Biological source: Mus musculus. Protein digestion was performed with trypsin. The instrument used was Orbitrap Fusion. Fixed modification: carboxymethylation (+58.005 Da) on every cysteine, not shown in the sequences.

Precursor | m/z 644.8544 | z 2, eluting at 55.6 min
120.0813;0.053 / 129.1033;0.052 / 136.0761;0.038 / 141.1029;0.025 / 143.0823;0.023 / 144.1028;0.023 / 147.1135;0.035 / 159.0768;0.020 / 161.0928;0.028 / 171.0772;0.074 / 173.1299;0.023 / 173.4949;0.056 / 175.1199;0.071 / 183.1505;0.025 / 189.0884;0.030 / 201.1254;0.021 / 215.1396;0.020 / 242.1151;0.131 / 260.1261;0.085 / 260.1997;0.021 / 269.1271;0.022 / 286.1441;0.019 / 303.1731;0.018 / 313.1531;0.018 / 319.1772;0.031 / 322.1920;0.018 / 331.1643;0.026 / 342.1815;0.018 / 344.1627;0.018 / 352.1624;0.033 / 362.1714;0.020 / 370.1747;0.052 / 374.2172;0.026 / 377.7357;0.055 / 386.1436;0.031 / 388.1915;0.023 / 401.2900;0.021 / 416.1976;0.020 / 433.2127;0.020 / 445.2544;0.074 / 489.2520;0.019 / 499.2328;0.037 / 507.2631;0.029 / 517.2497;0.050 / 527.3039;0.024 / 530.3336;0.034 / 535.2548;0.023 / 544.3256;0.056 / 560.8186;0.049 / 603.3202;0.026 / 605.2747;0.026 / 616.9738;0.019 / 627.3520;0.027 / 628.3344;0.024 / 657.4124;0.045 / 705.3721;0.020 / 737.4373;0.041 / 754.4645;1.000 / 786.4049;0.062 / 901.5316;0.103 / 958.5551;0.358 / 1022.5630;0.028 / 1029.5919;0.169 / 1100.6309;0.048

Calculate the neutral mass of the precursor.
1287.694 Da, i.e. (m/z − 1.00728) × 2.

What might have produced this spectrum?
TSAAGFPLVAAQR 0.99

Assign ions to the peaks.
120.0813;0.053 [Imm-F] / 129.1033;0.052 [n/a] / 136.0761;0.038 [n/a] / 141.1029;0.025 [n/a] / 143.0823;0.023 [int. AA] / 144.1028;0.023 [n/a] / 147.1135;0.035 [n/a] / 159.0768;0.020 [int. SA] / 161.0928;0.028 [a2] / 171.0772;0.074 [b2-H2O] / 173.1299;0.023 [n/a] / 173.4949;0.056 [n/a] / 175.1199;0.071 [y1] / 183.1505;0.025 [n/a] / 189.0884;0.030 [b2] / 201.1254;0.021 [n/a] / 215.1396;0.020 [n/a] / 242.1151;0.131 [b3-H2O] / 260.1261;0.085 [b3] / 260.1997;0.021 [n/a] / 269.1271;0.022 [n/a] / 286.1441;0.019 [n/a] / 303.1731;0.018 [n/a] / 313.1531;0.018 [b4-H2O] / 319.1772;0.031 [n/a] / 322.1920;0.018 [n/a] / 331.1643;0.026 [b4] / 342.1815;0.018 [n/a] / 344.1627;0.018 [n/a] / 352.1624;0.033 [n/a] / 362.1714;0.020 [n/a] / 370.1747;0.052 [b5-H2O] / 374.2172;0.026 [y3] / 377.7357;0.055 [y7++] / 386.1436;0.031 [n/a] / 388.1915;0.023 [n/a] / 401.2900;0.021 [n/a] / 416.1976;0.020 [n/a] / 433.2127;0.020 [n/a] / 445.2544;0.074 [y4] / 489.2520;0.019 [n/a] / 499.2328;0.037 [n/a] / 507.2631;0.029 [a6] / 517.2497;0.050 [b6-H2O] / 527.3039;0.024 [n/a] / 530.3336;0.034 [n/a] / 535.2548;0.023 [b6] / 544.3256;0.056 [y5] / 560.8186;0.049 [n/a] / 603.3202;0.026 [n/a] / 605.2747;0.026 [n/a] / 616.9738;0.019 [n/a] / 627.3520;0.027 [n/a] / 628.3344;0.024 [n/a] / 657.4124;0.045 [y6] / 705.3721;0.020 [n/a] / 737.4373;0.041 [y7-NH3] / 754.4645;1.000 [y7] / 786.4049;0.062 [n/a] / 901.5316;0.103 [y8] / 958.5551;0.358 [y9] / 1022.5630;0.028 [n/a] / 1029.5919;0.169 [y10] / 1100.6309;0.048 [y11]